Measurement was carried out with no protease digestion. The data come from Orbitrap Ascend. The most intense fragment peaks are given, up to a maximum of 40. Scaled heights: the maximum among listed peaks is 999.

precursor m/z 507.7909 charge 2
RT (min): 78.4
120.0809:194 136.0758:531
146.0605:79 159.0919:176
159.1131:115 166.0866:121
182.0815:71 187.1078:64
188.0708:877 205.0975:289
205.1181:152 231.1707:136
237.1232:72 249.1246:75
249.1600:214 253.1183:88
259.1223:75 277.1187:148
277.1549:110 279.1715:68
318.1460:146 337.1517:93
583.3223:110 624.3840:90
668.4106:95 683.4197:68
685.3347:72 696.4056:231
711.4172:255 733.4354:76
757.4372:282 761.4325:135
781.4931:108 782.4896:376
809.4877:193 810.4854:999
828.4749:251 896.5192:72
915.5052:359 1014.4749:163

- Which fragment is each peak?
  159.0919 W immonium, 159.1131 a2, 187.1078 b2, 205.0975 y1, 683.4197 a7, 711.4172 b7, 757.4372 y6, 782.4896 a8, 810.4854 b8, 828.4749 y7, 915.5052 y8

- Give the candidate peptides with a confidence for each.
  VSAPRSLVW (0.99)

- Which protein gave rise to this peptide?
  Protein O-glucosyltransferase 3 (POGLUT3, Q7Z4H8), residues 27 to 35.

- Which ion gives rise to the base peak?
  The ion b8 gives the peak at m/z 810.4854; it corresponds to the first 8 residues (VSAPRSLV), charge 1+.

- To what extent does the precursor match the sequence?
  Calculated m/z: 507.7902; error: +1.4 ppm.